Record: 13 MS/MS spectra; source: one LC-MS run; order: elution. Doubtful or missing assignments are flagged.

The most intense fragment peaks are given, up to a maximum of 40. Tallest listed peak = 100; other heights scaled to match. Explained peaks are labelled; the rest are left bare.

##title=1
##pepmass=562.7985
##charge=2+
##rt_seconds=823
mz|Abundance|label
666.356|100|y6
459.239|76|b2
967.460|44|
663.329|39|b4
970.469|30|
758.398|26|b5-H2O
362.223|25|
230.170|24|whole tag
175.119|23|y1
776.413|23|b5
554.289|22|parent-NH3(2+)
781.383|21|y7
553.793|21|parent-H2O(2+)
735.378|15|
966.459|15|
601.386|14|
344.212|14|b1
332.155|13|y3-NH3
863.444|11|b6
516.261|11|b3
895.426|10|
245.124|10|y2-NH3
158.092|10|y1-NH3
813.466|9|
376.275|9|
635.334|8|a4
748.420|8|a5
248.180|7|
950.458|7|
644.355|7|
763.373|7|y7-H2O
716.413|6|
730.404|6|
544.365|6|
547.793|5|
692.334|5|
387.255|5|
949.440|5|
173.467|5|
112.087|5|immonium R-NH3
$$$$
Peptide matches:
  (tmt)-NN(deam)GFISSR	confident
Formula: C45[13C]4H78N13[15N]O16 | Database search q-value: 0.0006 | Order not shown by the fragments: none

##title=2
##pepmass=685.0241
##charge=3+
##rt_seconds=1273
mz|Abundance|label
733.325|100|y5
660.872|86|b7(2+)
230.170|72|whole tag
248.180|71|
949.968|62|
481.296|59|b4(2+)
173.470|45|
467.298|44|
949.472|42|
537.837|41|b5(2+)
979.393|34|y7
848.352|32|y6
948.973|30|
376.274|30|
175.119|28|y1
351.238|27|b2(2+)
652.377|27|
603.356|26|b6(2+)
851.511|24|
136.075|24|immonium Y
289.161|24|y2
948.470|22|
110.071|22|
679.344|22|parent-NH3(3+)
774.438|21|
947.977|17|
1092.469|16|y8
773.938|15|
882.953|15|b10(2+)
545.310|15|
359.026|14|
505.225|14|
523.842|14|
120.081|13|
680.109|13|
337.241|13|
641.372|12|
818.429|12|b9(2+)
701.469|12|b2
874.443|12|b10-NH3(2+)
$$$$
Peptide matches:
  (tmt)-K(tmt)NPYIMN(deam)WEENR	confident
Formula: C86[13C]8H143N21[15N]2O26S | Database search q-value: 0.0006 | Order not shown by the fragments: K1-N2, P3-Y4, W8-E9

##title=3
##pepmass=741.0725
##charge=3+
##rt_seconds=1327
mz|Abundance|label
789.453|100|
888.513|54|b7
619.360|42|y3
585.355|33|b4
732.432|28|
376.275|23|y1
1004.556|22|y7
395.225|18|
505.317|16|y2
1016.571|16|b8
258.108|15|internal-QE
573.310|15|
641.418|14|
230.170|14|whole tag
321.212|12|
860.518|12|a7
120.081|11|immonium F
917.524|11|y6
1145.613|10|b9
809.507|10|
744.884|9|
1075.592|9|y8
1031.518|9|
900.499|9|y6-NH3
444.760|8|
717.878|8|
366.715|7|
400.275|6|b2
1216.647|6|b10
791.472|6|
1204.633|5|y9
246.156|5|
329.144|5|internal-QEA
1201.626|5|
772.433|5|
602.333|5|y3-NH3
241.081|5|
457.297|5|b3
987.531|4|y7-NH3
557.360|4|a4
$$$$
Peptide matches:
  (tmt)-AVGQFGVQEASQGLNEK(tmt) selected as M+1	confident
Formula: C91[13C]8H160N24[15N]2O31 | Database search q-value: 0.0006 | Order not shown by the fragments: A1-V2, F5-V7, Q12-L14

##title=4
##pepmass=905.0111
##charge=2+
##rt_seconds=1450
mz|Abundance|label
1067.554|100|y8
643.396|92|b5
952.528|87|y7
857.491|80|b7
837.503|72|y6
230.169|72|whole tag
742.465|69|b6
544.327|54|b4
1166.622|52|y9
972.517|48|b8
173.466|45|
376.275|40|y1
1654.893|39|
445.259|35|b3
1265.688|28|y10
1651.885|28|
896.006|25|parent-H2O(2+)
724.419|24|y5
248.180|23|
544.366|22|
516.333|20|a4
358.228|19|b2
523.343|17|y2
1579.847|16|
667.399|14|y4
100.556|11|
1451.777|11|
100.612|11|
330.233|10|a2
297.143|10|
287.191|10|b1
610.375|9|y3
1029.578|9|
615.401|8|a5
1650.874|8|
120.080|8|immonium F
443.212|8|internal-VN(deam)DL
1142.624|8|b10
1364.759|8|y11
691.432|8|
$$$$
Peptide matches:
  (tmt)-GASVVVN(deam)DLGGSFK(tmt)	confident
Formula: C75[13C]8H135N17[15N]2O25 | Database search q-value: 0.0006 | Order not shown by the fragments: none

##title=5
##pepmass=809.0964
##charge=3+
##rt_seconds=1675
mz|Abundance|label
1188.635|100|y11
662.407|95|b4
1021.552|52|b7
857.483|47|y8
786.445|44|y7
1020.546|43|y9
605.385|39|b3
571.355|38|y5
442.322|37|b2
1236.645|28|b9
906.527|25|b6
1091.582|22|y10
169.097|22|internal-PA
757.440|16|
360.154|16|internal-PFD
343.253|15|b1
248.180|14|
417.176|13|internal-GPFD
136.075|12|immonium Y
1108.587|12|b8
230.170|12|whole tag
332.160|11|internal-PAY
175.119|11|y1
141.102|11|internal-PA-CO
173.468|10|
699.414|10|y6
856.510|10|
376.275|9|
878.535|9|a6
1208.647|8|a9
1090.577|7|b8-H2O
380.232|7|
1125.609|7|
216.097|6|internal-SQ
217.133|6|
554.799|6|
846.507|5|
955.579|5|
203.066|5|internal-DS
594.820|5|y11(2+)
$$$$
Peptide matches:
  (tmt)-LVYGPFDSQPAYASQPVTVR selected as M+1	confident
Formula: C109[13C]4H171N26[15N]O32 | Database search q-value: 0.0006 | Order not shown by the fragments: P5-F6, P16-V19

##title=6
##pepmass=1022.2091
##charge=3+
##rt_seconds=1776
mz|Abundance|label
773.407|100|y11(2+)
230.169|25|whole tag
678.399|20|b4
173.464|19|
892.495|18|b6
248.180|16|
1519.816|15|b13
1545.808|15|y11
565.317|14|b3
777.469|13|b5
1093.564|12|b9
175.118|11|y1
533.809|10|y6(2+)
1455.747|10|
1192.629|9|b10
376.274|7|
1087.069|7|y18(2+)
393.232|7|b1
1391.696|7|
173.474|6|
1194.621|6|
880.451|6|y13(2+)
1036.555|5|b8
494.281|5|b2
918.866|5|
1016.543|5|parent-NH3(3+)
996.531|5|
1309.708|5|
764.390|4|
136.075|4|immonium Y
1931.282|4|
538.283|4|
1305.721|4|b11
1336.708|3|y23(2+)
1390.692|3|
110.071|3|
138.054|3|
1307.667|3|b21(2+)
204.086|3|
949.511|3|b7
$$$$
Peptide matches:
  (tmt)-YTAIVDGSGVLVDPN(-nh3)GIDK(tmt)EELYR	leaning

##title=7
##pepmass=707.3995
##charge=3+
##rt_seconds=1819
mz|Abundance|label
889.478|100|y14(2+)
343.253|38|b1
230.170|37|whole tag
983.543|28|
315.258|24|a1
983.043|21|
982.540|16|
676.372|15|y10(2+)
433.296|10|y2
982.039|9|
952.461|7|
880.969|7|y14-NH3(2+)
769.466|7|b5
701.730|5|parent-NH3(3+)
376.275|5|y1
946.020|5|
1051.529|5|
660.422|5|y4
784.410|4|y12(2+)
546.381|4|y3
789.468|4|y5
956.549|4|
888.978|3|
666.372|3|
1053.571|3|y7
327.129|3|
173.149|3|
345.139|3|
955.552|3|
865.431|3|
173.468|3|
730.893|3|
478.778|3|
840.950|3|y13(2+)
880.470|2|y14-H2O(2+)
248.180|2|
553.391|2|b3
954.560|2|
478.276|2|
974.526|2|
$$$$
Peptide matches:
  (tmt)-IPLTDNAIIEENLGK(tmt), carrying a sodium ion in place of a proton (+21.982 Da) at an undetermined site	fairly confident

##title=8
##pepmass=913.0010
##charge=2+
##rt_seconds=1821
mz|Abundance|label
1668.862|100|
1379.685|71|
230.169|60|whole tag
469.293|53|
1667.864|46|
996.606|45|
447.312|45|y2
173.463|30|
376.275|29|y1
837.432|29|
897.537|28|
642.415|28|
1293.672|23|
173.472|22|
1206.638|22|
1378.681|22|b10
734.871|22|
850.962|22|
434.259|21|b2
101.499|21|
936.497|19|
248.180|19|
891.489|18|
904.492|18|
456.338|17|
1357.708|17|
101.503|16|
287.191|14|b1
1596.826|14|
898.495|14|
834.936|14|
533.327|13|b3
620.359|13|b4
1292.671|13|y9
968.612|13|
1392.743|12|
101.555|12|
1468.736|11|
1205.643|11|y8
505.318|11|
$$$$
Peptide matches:
  (tmt)-GFVSPYFITDAK(tmt) plus a sodium ion in place of a proton (+21.982 Da), site not determined	fairly confident

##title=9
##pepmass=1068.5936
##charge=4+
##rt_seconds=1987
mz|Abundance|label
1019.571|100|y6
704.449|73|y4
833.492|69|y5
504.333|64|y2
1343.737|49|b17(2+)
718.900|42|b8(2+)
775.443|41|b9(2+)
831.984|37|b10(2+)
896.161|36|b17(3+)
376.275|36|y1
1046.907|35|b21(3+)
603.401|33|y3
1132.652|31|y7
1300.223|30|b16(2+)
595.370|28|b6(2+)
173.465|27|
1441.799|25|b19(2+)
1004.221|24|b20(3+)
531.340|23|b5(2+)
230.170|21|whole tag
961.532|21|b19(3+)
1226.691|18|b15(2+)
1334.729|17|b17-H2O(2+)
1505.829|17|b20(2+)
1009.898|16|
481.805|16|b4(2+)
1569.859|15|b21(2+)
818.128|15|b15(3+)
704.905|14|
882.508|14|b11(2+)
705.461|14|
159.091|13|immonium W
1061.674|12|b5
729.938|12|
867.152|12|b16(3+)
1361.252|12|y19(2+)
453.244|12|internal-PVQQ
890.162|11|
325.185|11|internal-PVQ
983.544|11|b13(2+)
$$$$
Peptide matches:
  (tmt)-DK(tmt)FLVQSC(cam)IITSDK(tmt)EFSPVQQIWETVQK(tmt) selected as M+1	confident
Formula: C183[13C]16H317N41[15N]4O55S | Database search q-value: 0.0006 | Order not shown by the fragments: D1-L4, S7-C8, S12-D13, K14-E15, P18-V19

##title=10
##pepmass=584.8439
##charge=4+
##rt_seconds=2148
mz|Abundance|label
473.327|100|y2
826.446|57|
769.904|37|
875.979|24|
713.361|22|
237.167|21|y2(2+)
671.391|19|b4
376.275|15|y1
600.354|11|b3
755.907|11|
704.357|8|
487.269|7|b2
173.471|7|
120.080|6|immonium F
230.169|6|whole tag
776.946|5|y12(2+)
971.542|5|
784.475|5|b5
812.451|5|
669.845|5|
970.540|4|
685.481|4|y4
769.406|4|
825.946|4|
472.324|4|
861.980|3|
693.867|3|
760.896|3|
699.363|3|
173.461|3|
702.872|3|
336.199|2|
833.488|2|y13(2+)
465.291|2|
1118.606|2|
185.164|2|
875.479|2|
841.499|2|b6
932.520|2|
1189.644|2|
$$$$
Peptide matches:
  (tmt)-EQLAIGEFAQSLLVIPK(tmt) with a sodium ion in place of a proton (+21.982 Da) (unlocalised)	fairly confident

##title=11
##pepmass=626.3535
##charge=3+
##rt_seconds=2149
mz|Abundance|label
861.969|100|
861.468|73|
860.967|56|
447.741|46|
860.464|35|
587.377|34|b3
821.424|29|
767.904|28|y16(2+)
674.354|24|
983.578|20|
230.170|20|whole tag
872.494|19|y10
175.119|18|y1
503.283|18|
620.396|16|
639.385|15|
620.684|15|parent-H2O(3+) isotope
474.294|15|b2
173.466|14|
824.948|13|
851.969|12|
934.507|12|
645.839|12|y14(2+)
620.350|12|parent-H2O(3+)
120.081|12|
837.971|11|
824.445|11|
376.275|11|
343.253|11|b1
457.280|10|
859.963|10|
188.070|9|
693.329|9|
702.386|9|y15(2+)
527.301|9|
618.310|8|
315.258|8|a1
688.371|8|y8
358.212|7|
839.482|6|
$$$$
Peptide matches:
  (tmt)-IMLPLADALGAAVGASR, carrying a sodium ion in place of a proton (+21.982 Da) at an undetermined site	tentative

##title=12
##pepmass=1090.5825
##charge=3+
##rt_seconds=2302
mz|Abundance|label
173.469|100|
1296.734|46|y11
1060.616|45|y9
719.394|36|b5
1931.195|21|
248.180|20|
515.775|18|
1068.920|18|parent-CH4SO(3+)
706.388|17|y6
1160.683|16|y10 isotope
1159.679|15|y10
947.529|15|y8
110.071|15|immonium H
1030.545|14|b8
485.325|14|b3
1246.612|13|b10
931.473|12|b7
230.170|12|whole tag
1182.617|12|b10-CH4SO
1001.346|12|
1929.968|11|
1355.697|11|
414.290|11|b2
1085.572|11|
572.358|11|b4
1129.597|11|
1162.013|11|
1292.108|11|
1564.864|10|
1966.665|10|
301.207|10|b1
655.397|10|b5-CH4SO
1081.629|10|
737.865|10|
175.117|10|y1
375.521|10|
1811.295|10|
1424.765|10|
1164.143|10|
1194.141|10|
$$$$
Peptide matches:
  (tmt)-AIASM(ox)PDVTDVELSQAVHVLQLFLSSPR selected as M+1	fairly confident
Formula: C142[13C]4H239N36[15N]O45S | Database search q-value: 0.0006 | Order not shown by the fragments: P6-D7, T9-D10, V11-V17, Q21-L22, F23-P27

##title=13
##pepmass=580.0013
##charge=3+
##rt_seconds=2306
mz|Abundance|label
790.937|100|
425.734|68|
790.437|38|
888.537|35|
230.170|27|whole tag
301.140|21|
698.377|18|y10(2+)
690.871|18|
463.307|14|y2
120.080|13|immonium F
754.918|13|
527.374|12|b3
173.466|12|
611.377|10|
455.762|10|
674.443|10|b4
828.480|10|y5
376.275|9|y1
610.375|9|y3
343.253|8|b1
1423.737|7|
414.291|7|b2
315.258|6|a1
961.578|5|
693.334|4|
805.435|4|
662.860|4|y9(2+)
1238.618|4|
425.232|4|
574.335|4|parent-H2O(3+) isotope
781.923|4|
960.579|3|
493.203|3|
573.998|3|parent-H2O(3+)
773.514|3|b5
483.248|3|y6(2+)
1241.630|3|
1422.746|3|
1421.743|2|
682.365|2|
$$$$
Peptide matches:
  (tmt)-IALFVDAFFSK(tmt) with a sodium ion in place of a proton (+21.982 Da) (unlocalised)	fairly confident

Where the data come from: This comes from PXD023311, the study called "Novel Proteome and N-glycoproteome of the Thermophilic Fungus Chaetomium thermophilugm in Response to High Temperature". Biological source: Thermochaetoides thermophila. Recorded for this sample: strain: CGMCC 3.17990; material: mycelium; medium: CCM medium; time: 3 days growth; temperature: 30, 50 and 55 °C mixed in one TMT set; fraction: 18. The protein sample was treated with trypsin for digestion. Recorded with HCD fragmentation (instrument: Q Exactive Plus).